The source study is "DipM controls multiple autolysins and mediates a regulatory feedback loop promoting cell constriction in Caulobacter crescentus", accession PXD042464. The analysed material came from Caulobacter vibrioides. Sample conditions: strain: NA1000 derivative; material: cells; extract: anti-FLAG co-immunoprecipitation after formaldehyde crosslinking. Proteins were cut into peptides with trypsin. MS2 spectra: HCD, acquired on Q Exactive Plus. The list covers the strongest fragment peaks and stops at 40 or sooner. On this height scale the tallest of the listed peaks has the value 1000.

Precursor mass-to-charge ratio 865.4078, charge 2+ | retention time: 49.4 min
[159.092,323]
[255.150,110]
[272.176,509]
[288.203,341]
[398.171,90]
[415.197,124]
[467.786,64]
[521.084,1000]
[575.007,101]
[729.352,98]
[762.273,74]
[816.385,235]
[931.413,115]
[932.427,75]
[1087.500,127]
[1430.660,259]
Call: WIDLDGVDSPNDDLR [confident]
PTMs: none | Elemental formula: C74H112N20O28 | Share of listed intensity explained: 51% | Bonds covered: 6 of 14 | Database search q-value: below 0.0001 | Organism: Caulobacter vibrioides | Observed mass: 1728.801 Da | Order not shown by the fragments: W1-D3, L4-D5, G6-V7, P10-D13, L14-R15
Annotated peaks:
[159.092,323] = W immonium
[255.150,110] = unassigned
[272.176,509] = a2
[288.203,341] = y2
[398.171,90] = unassigned
[415.197,124] = b3
[467.786,64] = unassigned
[521.084,1000] = unassigned
[575.007,101] = unassigned
[729.352,98] = y6
[762.273,74] = unassigned
[816.385,235] = y7
[931.413,115] = y8
[932.427,75] = unassigned
[1087.500,127] = y10
[1430.660,259] = unassigned